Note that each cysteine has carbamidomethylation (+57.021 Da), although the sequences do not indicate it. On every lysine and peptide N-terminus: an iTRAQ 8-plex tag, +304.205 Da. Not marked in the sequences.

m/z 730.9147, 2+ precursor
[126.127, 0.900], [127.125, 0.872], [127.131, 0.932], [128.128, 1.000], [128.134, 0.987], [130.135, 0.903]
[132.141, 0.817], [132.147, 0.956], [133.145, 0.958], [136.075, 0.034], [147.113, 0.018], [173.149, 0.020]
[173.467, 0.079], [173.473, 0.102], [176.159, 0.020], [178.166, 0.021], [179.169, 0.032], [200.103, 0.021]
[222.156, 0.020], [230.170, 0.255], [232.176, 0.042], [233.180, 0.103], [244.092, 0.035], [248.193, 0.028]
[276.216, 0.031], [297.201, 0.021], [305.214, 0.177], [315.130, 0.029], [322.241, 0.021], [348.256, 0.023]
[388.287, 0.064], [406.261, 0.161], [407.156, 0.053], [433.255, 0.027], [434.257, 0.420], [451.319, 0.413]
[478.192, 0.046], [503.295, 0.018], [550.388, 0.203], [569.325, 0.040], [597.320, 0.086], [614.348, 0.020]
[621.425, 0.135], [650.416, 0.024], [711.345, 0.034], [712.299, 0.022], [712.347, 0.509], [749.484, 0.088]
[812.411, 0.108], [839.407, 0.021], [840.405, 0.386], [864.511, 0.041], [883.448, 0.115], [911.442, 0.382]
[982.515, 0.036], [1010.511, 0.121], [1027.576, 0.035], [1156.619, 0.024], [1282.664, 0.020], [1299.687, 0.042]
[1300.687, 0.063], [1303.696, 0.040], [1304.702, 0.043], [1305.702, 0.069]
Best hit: EYDQAVK, probability 99%
Mods: only the fixed ones; Mass error: +1.1 ppm; From protein: Small glutamine-rich tetratricopeptide repeat-containing protein 2 (SGT2, Q12118); Species: Saccharomyces cerevisiae; Observed mass: 1459.815 Da; Order not fixed by the main ion series: none
Marked peaks:
[126.127, 0.900] (?), [127.125, 0.872] (?), [127.131, 0.932] (?), [128.128, 1.000] (?), [128.134, 0.987] (?), [130.135, 0.903] (?)
[132.141, 0.817] (?), [132.147, 0.956] (?), [133.145, 0.958] (?), [136.075, 0.034] (imm(Y)), [147.113, 0.018] (?), [173.149, 0.020] (?)
[173.467, 0.079] (?), [173.473, 0.102] (?), [176.159, 0.020] (?), [178.166, 0.021] (?), [179.169, 0.032] (?), [200.103, 0.021] (?)
[222.156, 0.020] (?), [230.170, 0.255] (?), [232.176, 0.042] (?), [233.180, 0.103] (?), [244.092, 0.035] (?), [248.193, 0.028] (?)
[276.216, 0.031] (?), [297.201, 0.021] (?), [305.214, 0.177] (whole tag), [315.130, 0.029] (internal DQA), [322.241, 0.021] (?), [348.256, 0.023] (?)
[388.287, 0.064] (?), [406.261, 0.161] (a1), [407.156, 0.053] (internal YDQ), [433.255, 0.027] (?), [434.257, 0.420] (b1), [451.319, 0.413] (y1)
[478.192, 0.046] (internal YDQA), [503.295, 0.018] (?), [550.388, 0.203] (y2), [569.325, 0.040] (a2), [597.320, 0.086] (b2), [614.348, 0.020] (?)
[621.425, 0.135] (y3), [650.416, 0.024] (?), [711.345, 0.034] (?), [712.299, 0.022] (?), [712.347, 0.509] (b3), [749.484, 0.088] (y4)
[812.411, 0.108] (a4), [839.407, 0.021] (?), [840.405, 0.386] (b4), [864.511, 0.041] (y5), [883.448, 0.115] (a5), [911.442, 0.382] (b5)
[982.515, 0.036] (a6), [1010.511, 0.121] (b6), [1027.576, 0.035] (y6), [1156.619, 0.024] (?), [1282.664, 0.020] (?), [1299.687, 0.042] (?)
[1300.687, 0.063] (?), [1303.696, 0.040] (?), [1304.702, 0.043] (?), [1305.702, 0.069] (?)

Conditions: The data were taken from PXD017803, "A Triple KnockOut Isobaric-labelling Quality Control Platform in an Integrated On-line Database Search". The analysed material came from Saccharomyces cerevisiae. The study presents a quality control platform for isobaric-tag (TMTpro) quantification built on a Triple Knock-Out yeast digest standard, in which knockout channels reveal ratio compression from ion interference. Labelled standard digests are acquired with different acquisition methods to compare interference and instrument performance. Proteolytic enzyme: trypsin. The peptide ions were fragmented by HCD.